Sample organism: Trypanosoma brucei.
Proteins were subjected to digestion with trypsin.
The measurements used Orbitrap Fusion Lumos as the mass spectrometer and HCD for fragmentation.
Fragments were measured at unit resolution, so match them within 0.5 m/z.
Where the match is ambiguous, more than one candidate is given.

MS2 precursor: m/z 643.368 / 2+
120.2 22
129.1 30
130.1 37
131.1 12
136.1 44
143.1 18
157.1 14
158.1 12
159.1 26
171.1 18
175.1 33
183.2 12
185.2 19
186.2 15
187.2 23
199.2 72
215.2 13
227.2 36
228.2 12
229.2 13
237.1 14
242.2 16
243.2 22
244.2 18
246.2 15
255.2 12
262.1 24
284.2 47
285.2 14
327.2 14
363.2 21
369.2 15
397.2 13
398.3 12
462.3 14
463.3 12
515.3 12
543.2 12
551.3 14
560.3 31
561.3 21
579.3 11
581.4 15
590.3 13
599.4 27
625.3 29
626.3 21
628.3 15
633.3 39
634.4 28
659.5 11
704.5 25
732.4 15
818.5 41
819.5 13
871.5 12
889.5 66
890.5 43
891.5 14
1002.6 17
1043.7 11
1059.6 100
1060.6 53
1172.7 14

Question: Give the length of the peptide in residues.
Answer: The peptide is 12 residues long.

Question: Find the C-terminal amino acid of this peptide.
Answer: Arginine [R].

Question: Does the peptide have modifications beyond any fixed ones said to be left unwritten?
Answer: Negative.

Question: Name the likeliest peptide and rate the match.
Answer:
1. ILGLANNNITSR (confident)

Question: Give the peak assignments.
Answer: y1-H2O (157.1), y1 (175.1), a2 (199.2), b2 (227.2), y2 (262.1), b3 (284.2), y3 (363.2), a4 (369.2), b4 (397.2), y5 (590.3), y6 (704.5), y7 (818.5), y7 isotope (819.5), y8 (889.5), y8 isotope (890.5), y9 (1002.6), y10 (1059.6), y10 isotope (1060.6), y11 (1172.7)

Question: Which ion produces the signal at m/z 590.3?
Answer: m/z 590.3 is due to y5, that is, the last 5 residues (NITSR), charge 1+.

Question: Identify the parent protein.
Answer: Paraflagellar rod component (Tb10.6k15.0810, Q38A18), residues 362 to 373.

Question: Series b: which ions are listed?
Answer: b2, b3 and b4.